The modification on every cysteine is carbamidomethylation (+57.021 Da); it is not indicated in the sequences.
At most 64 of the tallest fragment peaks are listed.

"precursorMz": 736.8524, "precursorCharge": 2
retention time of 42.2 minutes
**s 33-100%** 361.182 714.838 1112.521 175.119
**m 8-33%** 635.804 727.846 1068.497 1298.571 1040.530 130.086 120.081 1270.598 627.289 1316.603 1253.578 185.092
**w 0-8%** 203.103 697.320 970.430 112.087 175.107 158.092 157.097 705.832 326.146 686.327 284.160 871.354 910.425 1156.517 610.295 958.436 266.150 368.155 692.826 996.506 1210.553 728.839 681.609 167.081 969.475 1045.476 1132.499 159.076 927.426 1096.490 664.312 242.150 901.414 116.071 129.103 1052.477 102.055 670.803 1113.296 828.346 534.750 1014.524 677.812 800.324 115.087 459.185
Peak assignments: none
ID: not identified
Neutral mass: 1471.690 Da

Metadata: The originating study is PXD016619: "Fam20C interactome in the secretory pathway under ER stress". Derived from Homo sapiens. Conditions of this sample: strain: HepG2; material: cells; genotype: FLAG-tagged Fam20C overexpression; extract: anti-FLAG immunoprecipitation, in-gel digest. Proteins were subjected to digestion with trypsin. Instrument used: Q Exactive. Fragmentation used: HCD.